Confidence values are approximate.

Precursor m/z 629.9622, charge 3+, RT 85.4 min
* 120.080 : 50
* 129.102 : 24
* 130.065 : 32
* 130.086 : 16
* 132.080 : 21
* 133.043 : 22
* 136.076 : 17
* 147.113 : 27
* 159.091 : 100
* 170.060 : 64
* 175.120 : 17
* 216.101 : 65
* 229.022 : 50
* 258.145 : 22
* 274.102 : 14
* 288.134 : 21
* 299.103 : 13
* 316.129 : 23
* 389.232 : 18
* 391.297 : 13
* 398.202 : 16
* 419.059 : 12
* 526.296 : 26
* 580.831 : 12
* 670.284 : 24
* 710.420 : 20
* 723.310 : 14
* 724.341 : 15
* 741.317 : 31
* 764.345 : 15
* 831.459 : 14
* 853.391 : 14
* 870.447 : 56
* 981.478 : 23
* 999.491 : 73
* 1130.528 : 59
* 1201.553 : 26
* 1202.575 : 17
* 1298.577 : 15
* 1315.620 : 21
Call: WESGLNAMEC(+57.02)ALHLEK - 99%
Modifications: carbamidomethylation on C10; Formula: C81H126N22O26S2; Monoisotopic mass: 1886.8655 Da; Error: -0.4 ppm; Explained intensity: 58%; Cleavages seen: 10 of 15; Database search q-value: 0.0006; Cleavage: one end was not made by the enzyme; Residues whose order the peaks leave open: W1-E2, S3-L5, A11-L12, L14-E15
Fragment ions: 159.091: immonium W, 999.491: y8, 1130.528: y9, 870.447: y7, 741.317: b7-NH3, 147.113: y1, 1201.553: y10, 526.296: y4, 670.284: b6-NH3, 129.102: y1-H2O, 981.478: y8-H2O, 316.129: b2, 133.043: immonium C(cam), 258.145: y2-H2O, 288.134: a2, 1315.620: y11, 710.420: y6, 389.232: y3, 130.086: y1-NH3, 1298.577: y11-NH3, 274.102: internal ESG

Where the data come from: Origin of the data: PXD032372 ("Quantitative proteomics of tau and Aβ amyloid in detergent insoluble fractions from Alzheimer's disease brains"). This one is from Homo sapiens. 1% sarkosyl extraction of frontal cortex, 100,000g pellet, trypsin or Lys-N digestion, stable isotope labelled standards, label-free LC-MS/MS on Orbitrap. Sample conditions: material: frontal cortex; clinical group: Alzheimer's disease. The peptides result from digestion with trypsin. The instrument was Orbitrap Eclipse, and the fragmentation method was HCD.